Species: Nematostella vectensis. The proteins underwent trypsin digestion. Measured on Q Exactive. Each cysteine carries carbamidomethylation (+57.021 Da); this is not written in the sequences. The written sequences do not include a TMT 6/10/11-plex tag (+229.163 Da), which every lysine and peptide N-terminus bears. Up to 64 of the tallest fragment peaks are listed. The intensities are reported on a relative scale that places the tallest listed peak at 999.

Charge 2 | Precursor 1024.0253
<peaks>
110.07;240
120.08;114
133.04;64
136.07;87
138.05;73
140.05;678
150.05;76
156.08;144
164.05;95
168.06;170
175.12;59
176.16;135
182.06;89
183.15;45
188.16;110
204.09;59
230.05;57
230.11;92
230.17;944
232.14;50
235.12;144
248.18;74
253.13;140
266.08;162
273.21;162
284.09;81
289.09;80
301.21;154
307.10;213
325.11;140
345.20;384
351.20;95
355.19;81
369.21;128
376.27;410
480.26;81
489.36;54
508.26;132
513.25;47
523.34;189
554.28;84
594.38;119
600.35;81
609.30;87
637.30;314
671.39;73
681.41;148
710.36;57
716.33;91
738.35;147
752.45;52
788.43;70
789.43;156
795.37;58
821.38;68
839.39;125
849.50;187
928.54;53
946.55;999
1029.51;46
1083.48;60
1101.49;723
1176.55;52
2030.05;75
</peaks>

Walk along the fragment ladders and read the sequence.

The 2+ precursor ion, m/z 1024.0253, has neutral mass 2046.036 Da.

Stepping through the y ions from the C-terminus, beginning from water plus a proton (19.018):
y1 376.27: +357.25 = K(+229.16)
y2 523.34: +147.07 = F
y3 594.38: +71.04 = A
y4 681.41: +87.03 = S
y5 752.45: +71.04 = A
y6 849.50: +97.05 = P
y7 946.55: +97.05 = P
Last y -> MH+ (whole peptide): 1100.49 = a stretch of undetermined residues

For the b series, read from the N-terminus and start from a proton (1.007):
b1 345.20: +344.19 = D with the terminal +229.16
b2 508.26: +163.06 = Y
b3 637.30: +129.04 = E
b4 738.35: +101.05 = T
b5 839.39: +101.04 = T
b7 1101.49: +262.10 = a mass that would fit D + F, or M + M

Combined: DYETT<gap 262.10>PPASAFK. These steps give only the mass of each gap.

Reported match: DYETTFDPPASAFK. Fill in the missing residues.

- FD: calculated 262.095, observed 262.10
The peptide's calculated mass is 2046.035 Da.

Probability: 99%
Identified fragments: 946.55: y(7)+; 230.17: intact tag; 1101.49: b(7)+; 376.27: y(1)+; 345.20: b(1)+; 637.30: b(3)+; 523.34: y(2)+; 849.50: y(6)+; 681.41: y(4)+; 738.35: b(4)+; 508.26: b(2)+; 839.39: b(5)+; 594.38: y(3)+; 120.08: immonium F; 230.11: int. ASA; 136.07: immonium Y; 609.30: a(3)+; 480.26: a(2)+; 821.38: b(5)-H2O+; 1083.48: b(7)-H2O+; 928.54: y(7)-H2O+; 752.45: y(5)+